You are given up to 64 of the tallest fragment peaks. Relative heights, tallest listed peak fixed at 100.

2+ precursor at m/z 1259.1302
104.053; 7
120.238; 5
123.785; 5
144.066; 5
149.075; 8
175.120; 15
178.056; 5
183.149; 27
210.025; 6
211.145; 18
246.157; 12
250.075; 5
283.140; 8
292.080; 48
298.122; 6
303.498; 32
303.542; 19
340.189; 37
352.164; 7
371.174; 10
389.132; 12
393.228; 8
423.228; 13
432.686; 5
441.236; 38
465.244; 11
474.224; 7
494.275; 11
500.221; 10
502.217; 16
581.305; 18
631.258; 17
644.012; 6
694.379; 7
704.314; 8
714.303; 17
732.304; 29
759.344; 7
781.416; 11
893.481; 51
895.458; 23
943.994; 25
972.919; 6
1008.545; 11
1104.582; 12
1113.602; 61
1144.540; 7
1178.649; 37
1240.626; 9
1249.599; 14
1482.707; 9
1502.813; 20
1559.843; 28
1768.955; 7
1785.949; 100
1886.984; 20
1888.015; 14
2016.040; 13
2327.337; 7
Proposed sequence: MC[Carbamidomethyl]PIETPEGPNIGLINSLSTFAR
Conf.: confident
Elemental formula: C109H177N29O35S2; Theoretical neutral mass: 2516.2403 Da; Share of listed intensity explained: 78%; Backbone bonds with an ion: 17 of 22; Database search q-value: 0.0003; Protein match: DNA-directed RNA polymerase subunit beta (rpoB, A0ABT6T956); Protein positions: 511-533; Observed mass: 2516.246 Da; Residues the ladder does not order: M1-C2, P7-E8, P10-I12, G13-L14
Annotated peaks: 104.053 (imm. M); 175.120 (y1); 183.149 (int(PI-CO)); 211.145 (int(PI)); 246.157 (y2); 292.080 (b2); 340.189 (int(PIE)); 371.174 (int(C[Carbamidomethyl]PI)); 389.132 (b3); 393.228 (y3); 441.236 (int(PIET)); 474.224 (a4); 494.275 (y4); 500.221 (int(C[Carbamidomethyl]PIE)); 502.217 (b4); 581.305 (y5); 631.258 (b5); 694.379 (y6); 704.314 (a6); 714.303 (b6-H2O); 732.304 (b6); 781.416 (y7); 893.481 (y17++); 895.458 (y8); 943.994 (y18++); 1008.545 (y9); 1104.582 (y21-H2O++); 1113.602 (y21++); 1178.649 (y11); 1502.813 (y14); 1559.843 (y15); 1768.955 (y17-NH3); 1785.949 (y17); 1886.984 (y18); 2016.040 (y19)

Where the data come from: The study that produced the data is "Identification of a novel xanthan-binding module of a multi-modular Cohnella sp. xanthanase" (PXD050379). This sample is of Cohnella sp. origin. The sample: strain: 56 VKM B-36720; genome: JAZDQE000000000; material: culture supernatant (secretome); extract: in-gel tryptic digest. enzyme=trypsin. These are HCD spectra acquired on Q Exactive HF.